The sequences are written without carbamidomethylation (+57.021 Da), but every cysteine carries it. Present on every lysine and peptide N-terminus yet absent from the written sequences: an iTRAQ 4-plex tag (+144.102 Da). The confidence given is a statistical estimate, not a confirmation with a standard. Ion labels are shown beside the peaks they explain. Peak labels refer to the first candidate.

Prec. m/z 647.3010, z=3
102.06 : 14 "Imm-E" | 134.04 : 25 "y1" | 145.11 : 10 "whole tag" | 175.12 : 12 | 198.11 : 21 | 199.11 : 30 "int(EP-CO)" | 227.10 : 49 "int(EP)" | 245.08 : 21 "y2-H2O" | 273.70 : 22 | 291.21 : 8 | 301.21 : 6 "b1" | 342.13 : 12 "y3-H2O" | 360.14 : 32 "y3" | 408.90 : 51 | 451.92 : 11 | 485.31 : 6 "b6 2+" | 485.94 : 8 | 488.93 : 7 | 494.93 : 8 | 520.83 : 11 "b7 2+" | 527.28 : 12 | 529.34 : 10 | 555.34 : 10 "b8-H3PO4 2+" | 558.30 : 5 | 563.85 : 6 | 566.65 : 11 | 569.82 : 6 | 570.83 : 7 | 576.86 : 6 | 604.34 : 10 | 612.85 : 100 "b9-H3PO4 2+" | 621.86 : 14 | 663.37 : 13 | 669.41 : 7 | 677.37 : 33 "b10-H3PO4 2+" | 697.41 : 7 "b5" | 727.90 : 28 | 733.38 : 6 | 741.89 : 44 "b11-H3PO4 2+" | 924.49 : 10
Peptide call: RPGLEKAS[+79.9663]DEEPED
Confidence: very strong, 99%
Modified residues: phosphorylation on S8
Backbone bonds with an ion: 6 of 13
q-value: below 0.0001
Protein: DIS3-like exonuclease 2 (Dis3l2, Q8CI75)
Protein's organism: Mus musculus
Precursor neutral mass: 1938.881 Da
Order taken from the database: P2-E5, S8-E11, P12-E13

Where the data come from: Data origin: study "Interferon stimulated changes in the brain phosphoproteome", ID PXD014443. Derived from Mus musculus. The sample: material: primary astrocytes; extract: singly phosphorylated peptides; fraction: 2. The digest was prepared with trypsin. Mass spectrometer used: Q Exactive.